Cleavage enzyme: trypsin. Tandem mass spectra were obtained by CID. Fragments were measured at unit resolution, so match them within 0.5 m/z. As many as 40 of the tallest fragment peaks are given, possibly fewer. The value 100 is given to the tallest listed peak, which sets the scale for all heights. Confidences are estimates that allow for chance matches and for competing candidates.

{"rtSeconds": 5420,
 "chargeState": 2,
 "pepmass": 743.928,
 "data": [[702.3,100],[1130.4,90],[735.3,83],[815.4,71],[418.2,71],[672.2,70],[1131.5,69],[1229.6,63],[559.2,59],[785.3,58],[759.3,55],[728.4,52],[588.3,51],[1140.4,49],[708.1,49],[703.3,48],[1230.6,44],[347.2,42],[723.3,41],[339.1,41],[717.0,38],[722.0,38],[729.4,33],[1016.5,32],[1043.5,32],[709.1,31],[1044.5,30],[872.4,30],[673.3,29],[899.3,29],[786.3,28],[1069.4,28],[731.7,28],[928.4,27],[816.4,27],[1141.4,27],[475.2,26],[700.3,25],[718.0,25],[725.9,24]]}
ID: (+57.02)-ISVSDLINGIASLK
Conf.: fair
Also possible: none
Neutral mass: 1485.841 Da
Peak annotations: {"y7": 702.3, "y11": 1130.4, "y8": 815.4, "y4": 418.2, "b6": 672.2, "y11 13C": 1131.5, "y12": 1229.6, "b5": 559.2, "b7": 785.3, "y6": 588.3, "b11": 1140.4, "y7 13C": 703.3, "y12 13C": 1230.6, "y3": 347.2, "b3-H2O": 339.1, "y10": 1043.5, "b6 13C": 673.3, "b8": 899.3, "b7 13C": 786.3, "b10": 1069.4, "y9": 928.4, "y8 13C": 816.4, "b11 13C": 1141.4}